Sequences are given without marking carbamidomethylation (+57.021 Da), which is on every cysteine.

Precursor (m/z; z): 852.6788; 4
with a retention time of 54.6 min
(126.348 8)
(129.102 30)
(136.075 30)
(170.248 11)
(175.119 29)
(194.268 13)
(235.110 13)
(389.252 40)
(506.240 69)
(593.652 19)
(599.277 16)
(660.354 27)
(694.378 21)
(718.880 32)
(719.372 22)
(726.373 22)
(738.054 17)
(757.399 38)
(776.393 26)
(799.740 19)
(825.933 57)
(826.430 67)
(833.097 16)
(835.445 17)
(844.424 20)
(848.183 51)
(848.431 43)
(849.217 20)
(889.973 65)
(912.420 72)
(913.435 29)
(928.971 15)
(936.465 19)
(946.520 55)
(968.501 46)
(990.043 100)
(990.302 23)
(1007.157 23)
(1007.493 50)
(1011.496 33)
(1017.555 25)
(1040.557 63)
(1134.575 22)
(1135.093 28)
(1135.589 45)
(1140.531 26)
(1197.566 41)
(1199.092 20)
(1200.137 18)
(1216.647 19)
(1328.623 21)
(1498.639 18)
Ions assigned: y1 175.119, y3 389.252, y12++ 718.880, y13++ 776.393, y14++ 825.933, y15++ 889.973, y15+++ 593.652, y16++ 946.520, y17++ 990.043, y17+++ 660.354, y18++ 1040.557, y20++ 1134.575, y21++ 1199.092, y21+++ 799.740, b4 506.240, b8 912.420, b9 1011.496, b10 1140.531, b11 1197.566, b11++ 599.277, b17++ 928.971, b25+++ 936.465, b27+++ 1007.157, b14-H2O 1498.639, prec-H2O++++ 848.183, prec-NH3++++ 848.431, immonium Y 136.075, y14++ M+1 826.430, b27+++ M+1 1007.493
Best match: [Acetyl]-SYGRPPPDVEGMTSLKVDNLTYRTSPDTLR [near certain]
Modified residues: acetylation on the N-terminus; Molecular formula: C147H235N41O50S; Calculated mass: 3406.6827 Da; Mass error: +1.0 ppm; Bond coverage: 15 of 29; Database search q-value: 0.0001; Organism: Homo sapiens

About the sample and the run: The sample was obtained from Homo sapiens. Proteins were subjected to digestion with trypsin. The spectra come from Orbitrap Eclipse, and fragmentation was by HCD.